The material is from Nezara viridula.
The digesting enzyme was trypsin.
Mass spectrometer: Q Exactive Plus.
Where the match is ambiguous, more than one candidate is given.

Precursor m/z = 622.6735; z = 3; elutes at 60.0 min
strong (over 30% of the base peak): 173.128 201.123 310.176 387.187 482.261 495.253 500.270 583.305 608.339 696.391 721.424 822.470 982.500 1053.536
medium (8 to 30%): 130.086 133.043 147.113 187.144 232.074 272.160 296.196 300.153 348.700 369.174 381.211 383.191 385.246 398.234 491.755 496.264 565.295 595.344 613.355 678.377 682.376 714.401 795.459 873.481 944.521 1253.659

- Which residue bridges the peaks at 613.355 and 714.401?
  Here the gap is 101.046, a match for threonine (T) with its residue mass of 101.048.

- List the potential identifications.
  ISLADITVAC(+57.02)TLLNAYK (very high, 99%)

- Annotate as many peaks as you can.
  m/z 130.086: y1-NH3
m/z 133.043: imm C(cam)
m/z 147.113: y1
m/z 173.128: a2
m/z 201.123: b2
m/z 232.074: int. AC(+57.02)
m/z 272.160: int. SLA
m/z 296.196: b3-H2O
m/z 300.153: int. LAD
m/z 310.176: y2
m/z 381.211: y3
m/z 385.246: b4
m/z 387.187: int. SLAD
m/z 482.261: b5-H2O
m/z 491.755: y8²⁺
m/z 495.253: y4
m/z 500.270: b5
m/z 595.344: b6-H2O
m/z 608.339: y5
m/z 613.355: b6
m/z 696.391: b7-H2O
m/z 714.401: b7
m/z 721.424: y6
m/z 795.459: b8-H2O
m/z 822.470: y7
m/z 982.500: y8
m/z 1053.536: y9
m/z 1253.659: y11

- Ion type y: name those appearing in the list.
  y1, y2, y3, y4, y5, y6, y7, y8, y9 and y11.

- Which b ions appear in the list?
  b2, b4, b5, b6 and b7.

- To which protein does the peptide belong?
  Elongation factor 1-gamma (NEZAVI_LOCUS11495, A0A9P0MRW8), residues 150 to 166.

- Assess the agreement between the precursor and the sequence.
  The calculated m/z is 622.6729, so the error is +1.0 ppm.